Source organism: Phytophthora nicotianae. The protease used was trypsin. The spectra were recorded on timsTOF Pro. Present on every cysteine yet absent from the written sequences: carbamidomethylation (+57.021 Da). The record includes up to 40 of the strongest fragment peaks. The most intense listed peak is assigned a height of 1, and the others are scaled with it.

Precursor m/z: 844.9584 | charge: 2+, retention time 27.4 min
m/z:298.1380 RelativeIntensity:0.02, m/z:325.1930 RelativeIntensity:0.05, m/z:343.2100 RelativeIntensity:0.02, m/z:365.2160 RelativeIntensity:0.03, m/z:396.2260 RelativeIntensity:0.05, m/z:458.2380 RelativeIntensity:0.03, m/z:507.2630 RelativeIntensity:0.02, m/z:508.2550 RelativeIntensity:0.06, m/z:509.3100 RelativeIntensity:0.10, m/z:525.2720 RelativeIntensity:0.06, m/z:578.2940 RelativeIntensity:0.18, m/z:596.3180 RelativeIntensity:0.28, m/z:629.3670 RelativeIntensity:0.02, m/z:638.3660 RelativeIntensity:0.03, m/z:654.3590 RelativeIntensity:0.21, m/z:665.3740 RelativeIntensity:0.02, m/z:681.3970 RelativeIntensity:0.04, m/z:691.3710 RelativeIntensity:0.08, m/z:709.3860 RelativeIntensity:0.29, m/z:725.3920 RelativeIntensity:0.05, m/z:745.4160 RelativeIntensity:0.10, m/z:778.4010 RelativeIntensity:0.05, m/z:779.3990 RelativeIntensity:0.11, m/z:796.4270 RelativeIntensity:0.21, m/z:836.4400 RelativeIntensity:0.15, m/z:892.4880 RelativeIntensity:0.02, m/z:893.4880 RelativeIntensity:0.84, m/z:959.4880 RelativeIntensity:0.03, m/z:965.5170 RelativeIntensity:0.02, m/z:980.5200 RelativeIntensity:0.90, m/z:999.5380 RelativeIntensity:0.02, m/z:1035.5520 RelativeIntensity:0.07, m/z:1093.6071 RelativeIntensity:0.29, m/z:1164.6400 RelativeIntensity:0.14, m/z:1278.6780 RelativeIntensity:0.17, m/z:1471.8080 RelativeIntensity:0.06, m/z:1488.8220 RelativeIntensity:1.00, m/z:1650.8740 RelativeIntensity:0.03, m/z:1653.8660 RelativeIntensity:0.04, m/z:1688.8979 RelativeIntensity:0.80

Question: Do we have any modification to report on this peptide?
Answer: None.

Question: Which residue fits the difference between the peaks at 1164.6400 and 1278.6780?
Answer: The residue mass of asparagine (N) is 114.0429, which matches the gap of 114.0380.

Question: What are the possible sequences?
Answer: EAPINAISPAAPVDAPR
Posterior probability: 99%
Runners-up: none

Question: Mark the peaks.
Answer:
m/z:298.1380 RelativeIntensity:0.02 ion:b3, m/z:325.1930 RelativeIntensity:0.05 ion:?, m/z:343.2100 RelativeIntensity:0.02 ion:y3, m/z:365.2160 RelativeIntensity:0.03 ion:?, m/z:396.2260 RelativeIntensity:0.05 ion:APIN internal, m/z:458.2380 RelativeIntensity:0.03 ion:y4, m/z:507.2630 RelativeIntensity:0.02 ion:b5-H2O, m/z:508.2550 RelativeIntensity:0.06 ion:?, m/z:509.3100 RelativeIntensity:0.10 ion:PINAI internal, m/z:525.2720 RelativeIntensity:0.06 ion:b5, m/z:578.2940 RelativeIntensity:0.18 ion:b6-H2O, m/z:596.3180 RelativeIntensity:0.28 ion:?, m/z:629.3670 RelativeIntensity:0.02 ion:?, m/z:638.3660 RelativeIntensity:0.03 ion:?, m/z:654.3590 RelativeIntensity:0.21 ion:y6, m/z:665.3740 RelativeIntensity:0.02 ion:?, m/z:681.3970 RelativeIntensity:0.04 ion:a7, m/z:691.3710 RelativeIntensity:0.08 ion:b7-H2O, m/z:709.3860 RelativeIntensity:0.29 ion:b7, m/z:725.3920 RelativeIntensity:0.05 ion:y7, m/z:745.4160 RelativeIntensity:0.10 ion:?, m/z:778.4010 RelativeIntensity:0.05 ion:b8-H2O, m/z:779.3990 RelativeIntensity:0.11 ion:b8-NH3, m/z:796.4270 RelativeIntensity:0.21 ion:b8, m/z:836.4400 RelativeIntensity:0.15 ion:prec-NH3²⁺, m/z:892.4880 RelativeIntensity:0.02 ion:?, m/z:893.4880 RelativeIntensity:0.84 ion:b9, m/z:959.4880 RelativeIntensity:0.03 ion:?, m/z:965.5170 RelativeIntensity:0.02 ion:?, m/z:980.5200 RelativeIntensity:0.90 ion:y10, m/z:999.5380 RelativeIntensity:0.02 ion:?, m/z:1035.5520 RelativeIntensity:0.07 ion:b11, m/z:1093.6071 RelativeIntensity:0.29 ion:y11, m/z:1164.6400 RelativeIntensity:0.14 ion:y12, m/z:1278.6780 RelativeIntensity:0.17 ion:y13, m/z:1471.8080 RelativeIntensity:0.06 ion:y15-NH3, m/z:1488.8220 RelativeIntensity:1.00 ion:y15, m/z:1650.8740 RelativeIntensity:0.03 ion:?, m/z:1653.8660 RelativeIntensity:0.04 ion:?, m/z:1688.8979 RelativeIntensity:0.80 ion:prec

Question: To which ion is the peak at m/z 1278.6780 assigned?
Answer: Peak at m/z 1278.6780, assigned y13: the last 13 residues (NAISPAAPVDAPR), charge 1+.

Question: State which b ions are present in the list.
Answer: b3, b5, b7, b8, b9 and b11.